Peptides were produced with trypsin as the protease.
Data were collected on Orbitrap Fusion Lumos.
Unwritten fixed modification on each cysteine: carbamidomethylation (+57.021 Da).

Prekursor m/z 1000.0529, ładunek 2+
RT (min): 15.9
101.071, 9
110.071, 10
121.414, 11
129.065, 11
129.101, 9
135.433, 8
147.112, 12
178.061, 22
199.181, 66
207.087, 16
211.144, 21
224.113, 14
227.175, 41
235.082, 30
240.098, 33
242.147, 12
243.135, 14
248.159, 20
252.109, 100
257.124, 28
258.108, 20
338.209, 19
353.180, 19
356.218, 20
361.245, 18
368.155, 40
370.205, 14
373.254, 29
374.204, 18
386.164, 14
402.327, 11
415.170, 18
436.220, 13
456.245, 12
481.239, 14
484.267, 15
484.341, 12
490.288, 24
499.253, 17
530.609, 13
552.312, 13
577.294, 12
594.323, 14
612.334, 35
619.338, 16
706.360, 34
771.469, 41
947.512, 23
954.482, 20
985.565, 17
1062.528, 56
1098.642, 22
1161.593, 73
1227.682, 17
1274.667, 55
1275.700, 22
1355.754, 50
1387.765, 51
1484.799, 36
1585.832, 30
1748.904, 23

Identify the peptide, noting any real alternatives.
IIEQQLLVDQLSEELTK (99%)

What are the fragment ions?
immonium Q 101.071 | y1-H2O 129.101 | y1 147.112 | a2 199.181 | b2 227.175 | y2 248.159 | b3-H2O 338.209 | b3 356.218 | y3 361.245 | int. EQQ-H2O 368.155 | int. QQL 370.205 | int. EQQ 386.164 | int. LVDQ 456.245 | y4 490.288 | int. IEQQ 499.253 | b5-H2O 594.323 | b5 612.334 | y5 619.338 | y6 706.360 | y8 947.512 | y9 1062.528 | y10 1161.593 | y11 1274.667 | y12 1387.765

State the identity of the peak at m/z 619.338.
Assignment for m/z 619.338: y5, i.e. the last 5 residues (EELTK), charge 1+.

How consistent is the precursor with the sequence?
The calculated m/z equals 1000.0515; accordingly, the error equals +1.4 ppm.